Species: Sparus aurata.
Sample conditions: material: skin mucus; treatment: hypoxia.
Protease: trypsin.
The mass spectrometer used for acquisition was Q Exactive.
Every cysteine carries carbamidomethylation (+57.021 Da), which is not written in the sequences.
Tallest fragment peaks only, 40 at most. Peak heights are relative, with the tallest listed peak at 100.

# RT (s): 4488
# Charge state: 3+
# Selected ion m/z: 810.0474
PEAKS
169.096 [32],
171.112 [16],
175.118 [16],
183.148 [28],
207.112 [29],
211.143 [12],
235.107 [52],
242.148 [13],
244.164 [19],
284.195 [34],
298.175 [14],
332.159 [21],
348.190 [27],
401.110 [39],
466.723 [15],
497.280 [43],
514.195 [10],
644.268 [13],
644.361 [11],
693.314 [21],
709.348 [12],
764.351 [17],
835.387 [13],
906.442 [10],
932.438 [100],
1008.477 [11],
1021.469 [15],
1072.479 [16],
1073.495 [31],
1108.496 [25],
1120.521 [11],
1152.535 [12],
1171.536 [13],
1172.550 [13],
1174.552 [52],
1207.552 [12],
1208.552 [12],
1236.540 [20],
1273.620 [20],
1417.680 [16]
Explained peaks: {"y9": 693.314, "y10 +A": 764.351, "y11 +A": 835.387, "y12 +P": 932.438, "y12²⁺": 466.723, "y14 +ST": 1120.521, "y15 +S": 1207.552, "y17 +PL": 1417.680, "y17²⁺": 709.348, "b11": 1108.496, "internal-PLS": 298.175, "internal-PAY": 332.159, "y15 isotope": 1208.552}
Best candidate: STMSSSVPAYPLSSTPAASSGGSGGGK
Confidence: very likely
Mods: none
Error: -0.8 ppm
Share of listed intensity explained: 32%
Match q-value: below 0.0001
Protein match: Nuclear pore complex protein Nup153 (ptdss1b, A0A671U210)
Location: 435-461
Observed mass: 2427.120 Da